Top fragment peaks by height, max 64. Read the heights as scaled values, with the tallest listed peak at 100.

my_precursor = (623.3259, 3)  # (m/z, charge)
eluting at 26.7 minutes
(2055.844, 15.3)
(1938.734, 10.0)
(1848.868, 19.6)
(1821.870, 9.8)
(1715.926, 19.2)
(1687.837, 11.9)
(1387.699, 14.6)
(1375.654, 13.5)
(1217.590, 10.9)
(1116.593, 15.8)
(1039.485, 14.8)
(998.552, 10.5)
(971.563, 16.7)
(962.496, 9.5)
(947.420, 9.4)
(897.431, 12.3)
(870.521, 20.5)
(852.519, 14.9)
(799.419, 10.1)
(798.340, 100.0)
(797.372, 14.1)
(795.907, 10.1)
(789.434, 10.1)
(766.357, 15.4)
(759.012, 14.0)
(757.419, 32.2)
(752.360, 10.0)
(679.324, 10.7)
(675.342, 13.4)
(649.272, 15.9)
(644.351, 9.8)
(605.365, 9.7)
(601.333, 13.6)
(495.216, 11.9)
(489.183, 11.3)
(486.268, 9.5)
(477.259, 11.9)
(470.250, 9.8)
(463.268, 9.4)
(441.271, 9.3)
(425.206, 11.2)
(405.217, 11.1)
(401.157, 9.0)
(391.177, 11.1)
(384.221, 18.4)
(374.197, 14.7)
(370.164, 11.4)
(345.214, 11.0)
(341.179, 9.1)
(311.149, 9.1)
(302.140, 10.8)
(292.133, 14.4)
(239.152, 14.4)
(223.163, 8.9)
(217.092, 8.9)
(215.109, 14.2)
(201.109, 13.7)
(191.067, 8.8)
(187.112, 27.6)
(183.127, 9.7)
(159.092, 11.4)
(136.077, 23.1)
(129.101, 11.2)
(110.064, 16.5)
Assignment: TPGKPYILTVPGHLDEM
Confidence in the match: 0.90
Formula: C85H134N20O25S
Calculated monoisotopic mass: 1866.9550 Da
Share of listed intensity explained: 30%
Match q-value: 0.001
Order not shown by the fragments: T1-K4, P11-M17
Labelled peaks: {"y7": 798.34, "y8": 897.43, "y12": 1387.70, "b4": 384.22, "b6": 644.35, "b7": 757.42, "b8": 870.52, "b9": 971.56, "b5-H2O": 463.27, "b8-H2O": 852.52, "immonium Y": 136.08}

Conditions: The biological source of the sample is Homo sapiens. Experimental condition: run type: fraction series; strain: IHW09052; material: HLA-homozygous B lymphoblastoid cells; medium: RPMI with 15% fetal bovine serum and sodium pyruvate; extract: HLA-DQ-bound peptides (SPVL3 antibody affinity eluate); fraction: RP-HPLC fraction 23. Digestion: none; peptides measured without protease treatment. Instrument of acquisition: TripleTOF 5600.